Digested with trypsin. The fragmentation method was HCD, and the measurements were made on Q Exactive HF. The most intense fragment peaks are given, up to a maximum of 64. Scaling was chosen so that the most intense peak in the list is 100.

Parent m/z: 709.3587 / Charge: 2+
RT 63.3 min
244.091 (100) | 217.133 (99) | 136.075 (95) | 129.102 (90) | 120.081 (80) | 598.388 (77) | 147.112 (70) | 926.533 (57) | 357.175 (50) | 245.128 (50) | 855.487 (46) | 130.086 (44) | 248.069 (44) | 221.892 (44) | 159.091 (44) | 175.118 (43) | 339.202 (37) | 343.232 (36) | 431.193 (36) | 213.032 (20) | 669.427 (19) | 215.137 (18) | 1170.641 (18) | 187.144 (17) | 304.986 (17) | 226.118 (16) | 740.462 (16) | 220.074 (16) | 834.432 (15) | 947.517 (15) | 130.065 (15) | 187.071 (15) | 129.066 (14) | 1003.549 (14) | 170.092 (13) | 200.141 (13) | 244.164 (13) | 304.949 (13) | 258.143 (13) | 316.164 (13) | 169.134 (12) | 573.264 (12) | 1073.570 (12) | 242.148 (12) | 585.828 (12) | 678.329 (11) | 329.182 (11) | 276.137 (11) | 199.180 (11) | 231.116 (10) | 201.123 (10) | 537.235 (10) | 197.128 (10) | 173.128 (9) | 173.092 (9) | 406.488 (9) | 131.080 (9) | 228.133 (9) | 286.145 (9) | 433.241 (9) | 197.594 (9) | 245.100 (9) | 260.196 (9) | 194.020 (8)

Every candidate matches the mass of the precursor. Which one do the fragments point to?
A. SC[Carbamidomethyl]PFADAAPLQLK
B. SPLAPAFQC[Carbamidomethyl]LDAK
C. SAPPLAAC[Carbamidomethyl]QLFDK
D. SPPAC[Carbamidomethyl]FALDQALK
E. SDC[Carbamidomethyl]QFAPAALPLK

Answer: A, SC[Carbamidomethyl]PFADAAPLQLK. Matched b and y ions by option: 10 for A, 1 for B, 1 for C, 2 for D and 2 for E.

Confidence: 99%
Peak labels: 147.11 y_1; 260.20 y_2; 598.39 y_5; 669.43 y_6; 740.46 y_7; 855.49 y_8; 926.53 y_9; 1170.64 y_11; 585.83 y_11^2+; 248.07 b_2; 129.10 y_1-H2O; 130.09 y_1-NH3; 220.07 a_2; 316.16 internal-PFA; 339.20 internal-PLQ; 431.19 internal-PFAD; 573.26 internal-PFADAA; 120.08 imm. F